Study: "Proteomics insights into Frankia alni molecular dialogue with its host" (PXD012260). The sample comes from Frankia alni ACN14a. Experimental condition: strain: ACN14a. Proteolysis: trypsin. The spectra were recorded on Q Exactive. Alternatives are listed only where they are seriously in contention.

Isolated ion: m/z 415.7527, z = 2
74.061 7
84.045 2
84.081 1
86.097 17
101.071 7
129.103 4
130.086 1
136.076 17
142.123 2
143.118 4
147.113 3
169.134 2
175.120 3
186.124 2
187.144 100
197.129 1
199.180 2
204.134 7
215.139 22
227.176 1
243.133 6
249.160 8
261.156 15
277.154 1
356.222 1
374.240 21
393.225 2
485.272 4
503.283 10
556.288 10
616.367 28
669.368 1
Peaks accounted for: 147.113 is y1 +K, 204.134 is y2 +G, 261.156 is y3 +G, 374.240 is y4 +L, 503.283 is y5 +E, 616.367 is y6 +L, 215.139 is b2 +TL, 129.103 is y1-H2O, 130.086 is y1-NH3, 186.124 is y2-H2O, 485.272 is y5-H2O, 356.222 is y7-H2O^2, 197.129 is b2-H2O, 74.061 is a1, 187.144 is a2, 199.180 is internal LL-CO, 227.176 is internal LL, 243.133 is internal LE, 84.045 is imm(E-H2O), 84.081 is imm(K-NH3), 86.097 is imm(L/I)
First choice: TLLELGGK (almost certain, 99%)
Modifications: none
Formula: C37H67N9O12
Precursor mass error: -0.1 ppm
Matched intensity: 82%
Bonds covered: 6 of 7
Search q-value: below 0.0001
Neutral mass: 829.491 Da